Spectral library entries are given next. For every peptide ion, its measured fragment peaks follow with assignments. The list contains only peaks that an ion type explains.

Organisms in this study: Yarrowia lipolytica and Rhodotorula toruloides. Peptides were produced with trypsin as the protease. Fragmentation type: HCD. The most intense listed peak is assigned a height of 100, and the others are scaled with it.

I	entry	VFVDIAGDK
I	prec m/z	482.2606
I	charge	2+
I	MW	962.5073
|Product m/z|Abund|assignment|
|---:|---:|---:|
|864.445|37|y8|
|717.377|100|y7|
|699.366|1|y7-18|
|618.309|30|y6|
|503.282|12|y5|
|475.255|1|FVDI internal|
|461.237|1|b4|
|432.727|3|y8^2|
|390.199|10|y4|
|362.170|2|FVD internal|
|346.214|1|b3|
|328.188|2|VDI internal|
|319.161|7|y3|
|262.140|2|y2|
|247.144|31|b2|
|242.149|2|IAG internal|
|219.149|65|a2|
|147.112|2|y1|
|129.102|2|y1-18|
|120.080|27|imm(F)|
Estimated probability: 0.99

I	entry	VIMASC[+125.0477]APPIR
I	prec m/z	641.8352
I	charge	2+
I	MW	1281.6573
|Product m/z|Abund|assignment|
|---:|---:|---:|
|1070.510|100|y9|
|939.470|56|y8|
|868.434|60|y7|
|781.400|21|y6|
|592.302|3|y10^2|
|553.345|12|y5|
|535.761|6|y9^2|
|482.307|32|y4|
|465.284|4|y4-17|
|434.717|5|y7^2|
|415.235|4|b4|
|344.200|11|b3|
|213.158|40|b2|
|203.084|5|MA internal|
|185.163|50|a2|
|175.118|5|y1|
|175.089|4|MA-28 internal|
Estimated probability: 0.99

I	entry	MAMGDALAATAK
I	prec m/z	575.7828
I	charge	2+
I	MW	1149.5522
|Product m/z|Abund|assignment|
|---:|---:|---:|
|1019.518|40|y11|
|948.480|92|y10|
|817.441|100|y9|
|760.421|20|y8|
|645.392|21|y7|
|474.742|16|y10^2|
|461.270|18|y5|
|319.195|7|y3|
|304.097|7|MGD internal|
|203.084|68|b2|
|175.089|70|a2|
|147.112|11|y1|
|129.101|12|y1-18|
Estimated probability: 0.99

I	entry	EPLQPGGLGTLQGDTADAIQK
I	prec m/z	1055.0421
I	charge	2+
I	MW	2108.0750
|Product m/z|Abund|assignment|
|---:|---:|---:|
|1641.842|100|y17|
|1623.839|8|y17-18|
|1544.790|9|y16|
|1487.764|11|y15|
|1430.747|7|y14|
|1317.663|37|y13|
|1260.648|9|y12|
|1159.583|12|y11|
|1046.510|21|y10|
|918.452|28|y9|
|885.455|7|y18^2|
|876.449|13|y18-18^2|
|861.429|6|y8|
|821.426|93|y17^2|
|812.421|10|y17-18^2|
|746.401|13|y7|
|661.331|11|b7-18|
|574.323|6|y5|
|468.246|28|b4|
|459.292|13|y4|
|450.235|20|b4-18|
|388.254|8|y3|
|339.203|36|PLQ internal|
|325.187|7|PGGL internal|
|322.176|10|b3-18|
|275.171|12|y2|
|258.144|8|y2-17|
|257.160|6|y2-18|
|242.149|28|LQ internal|
Estimated probability: 0.99